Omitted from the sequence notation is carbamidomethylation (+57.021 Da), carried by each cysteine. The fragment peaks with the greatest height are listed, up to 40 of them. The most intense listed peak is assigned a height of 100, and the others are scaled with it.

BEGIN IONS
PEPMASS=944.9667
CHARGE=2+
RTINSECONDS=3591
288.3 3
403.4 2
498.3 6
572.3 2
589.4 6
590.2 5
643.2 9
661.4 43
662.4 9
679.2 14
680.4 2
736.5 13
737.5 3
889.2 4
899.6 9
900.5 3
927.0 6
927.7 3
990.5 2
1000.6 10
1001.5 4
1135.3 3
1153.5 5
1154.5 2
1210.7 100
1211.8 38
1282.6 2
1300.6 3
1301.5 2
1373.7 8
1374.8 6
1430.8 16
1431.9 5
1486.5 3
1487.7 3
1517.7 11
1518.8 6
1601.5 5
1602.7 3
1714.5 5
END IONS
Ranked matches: {"TGAAASGYPITYFWDIR": "very strong, 99%"}
PTMs: none | Precursor error: +1.7 ppm | Explained intensity: 92% | Bonds covered: 10 of 16 | Neutral mass: 1887.919 Da
Marked peaks:
| m/z | ion |
|---|---|
| 288.3 | y2 |
| 403.4 | y3 |
| 589.4 | y4 |
| 736.5 | y5 |
| 899.6 | y6 |
| 1000.6 | y7 |
| 1210.7 | y9 |
| 1373.7 | y10 |
| 1430.8 | y11 |
| 1517.7 | y12 |
| 679.2 | b8 |
| 889.2 | b10 |
| 990.5 | b11 |
| 1153.5 | b12 |
| 1300.6 | b13 |
| 1486.5 | b14 |
| 1601.5 | b15 |
| 572.3 | y4-NH3 |
| 498.3 | b7-H2O |
| 661.4 | b8-H2O |
| 1282.6 | b13-H2O |
| 662.4 | b8-H2O M+1 |
| 680.4 | b8 M+1 |
| 737.5 | y5 M+1 |
| 900.5 | y6 M+1 |
| 1001.5 | y7 M+1 |
| 1154.5 | b12 M+1 |
| 1211.8 | y9 M+1 |
| 1301.5 | b13 M+1 |
| 1374.8 | y10 M+1 |
| 1431.9 | y11 M+1 |
| 1487.7 | b14 M+1 |
| 1518.8 | y12 M+1 |
| 1602.7 | b15 M+1 |

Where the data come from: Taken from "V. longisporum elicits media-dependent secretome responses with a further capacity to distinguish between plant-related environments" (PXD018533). Organism(s): Verticillium longisporum. Sample details: strain: Vl43; material: culture supernatant (exoproteome); medium: simulated xylem medium; time: 4 days in test medium after 4 days pre-culture. Digestion of the proteins employed trypsin. The fragmentation method was CID, and the measurements were made on LTQ Orbitrap Velos. Fragments were measured at unit resolution, so match them within 0.5 m/z.